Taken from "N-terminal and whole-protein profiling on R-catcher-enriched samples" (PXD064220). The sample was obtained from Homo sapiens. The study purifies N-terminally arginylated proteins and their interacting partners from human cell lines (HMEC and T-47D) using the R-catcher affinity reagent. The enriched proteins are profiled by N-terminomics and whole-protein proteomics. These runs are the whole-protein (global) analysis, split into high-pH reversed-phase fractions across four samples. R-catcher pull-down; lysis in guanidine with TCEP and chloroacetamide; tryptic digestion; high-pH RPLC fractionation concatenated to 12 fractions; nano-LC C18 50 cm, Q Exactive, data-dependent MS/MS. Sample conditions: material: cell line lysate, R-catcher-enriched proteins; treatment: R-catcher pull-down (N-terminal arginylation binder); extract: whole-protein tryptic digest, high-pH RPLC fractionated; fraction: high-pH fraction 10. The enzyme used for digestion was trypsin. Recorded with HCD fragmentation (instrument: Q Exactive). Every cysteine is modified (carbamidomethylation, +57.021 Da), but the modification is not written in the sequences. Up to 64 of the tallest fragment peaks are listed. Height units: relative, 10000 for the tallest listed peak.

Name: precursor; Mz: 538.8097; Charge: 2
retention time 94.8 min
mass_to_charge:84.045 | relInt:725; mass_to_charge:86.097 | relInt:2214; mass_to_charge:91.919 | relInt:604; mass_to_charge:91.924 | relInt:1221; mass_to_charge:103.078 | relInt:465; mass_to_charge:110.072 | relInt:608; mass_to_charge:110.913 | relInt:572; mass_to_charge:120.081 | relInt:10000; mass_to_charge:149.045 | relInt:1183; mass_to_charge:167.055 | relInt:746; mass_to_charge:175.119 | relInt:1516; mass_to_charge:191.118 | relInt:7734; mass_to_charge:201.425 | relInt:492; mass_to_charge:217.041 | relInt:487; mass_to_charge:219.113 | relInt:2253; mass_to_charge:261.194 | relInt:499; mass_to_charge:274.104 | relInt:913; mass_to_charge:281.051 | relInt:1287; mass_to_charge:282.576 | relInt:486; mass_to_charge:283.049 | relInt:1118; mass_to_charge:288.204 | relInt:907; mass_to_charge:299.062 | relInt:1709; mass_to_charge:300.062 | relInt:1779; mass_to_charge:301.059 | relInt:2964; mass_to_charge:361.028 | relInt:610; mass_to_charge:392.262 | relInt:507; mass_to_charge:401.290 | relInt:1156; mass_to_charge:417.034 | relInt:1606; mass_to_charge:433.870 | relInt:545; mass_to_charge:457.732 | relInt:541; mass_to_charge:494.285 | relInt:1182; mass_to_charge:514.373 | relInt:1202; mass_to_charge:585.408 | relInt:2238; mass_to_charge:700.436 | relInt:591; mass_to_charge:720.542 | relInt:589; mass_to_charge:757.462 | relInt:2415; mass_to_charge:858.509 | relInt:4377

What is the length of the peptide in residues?
Length: 10 residues.

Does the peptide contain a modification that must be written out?
No.

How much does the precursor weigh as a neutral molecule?
The m/z less the proton mass (1.00728), all multiplied by 2, is 1075.605 Da.

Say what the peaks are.
120.081	imm F
191.118	a2
858.509	y8
757.462	y7
219.113	b2
585.408	y5
86.097	imm L/I
175.119	y1
514.373	y4
494.285	y9-H2O^2
401.290	y3
274.104	internal TGD
288.204	y2
700.436	y6

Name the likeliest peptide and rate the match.
AFTGDALLIR [high, 99%]

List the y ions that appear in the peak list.
y1, y2, y3, y4, y5, y6, y7 and y8.

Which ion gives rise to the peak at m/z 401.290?
You are looking at y3 at m/z 401.290, which corresponds to the last 3 residues (LIR), charge 1+.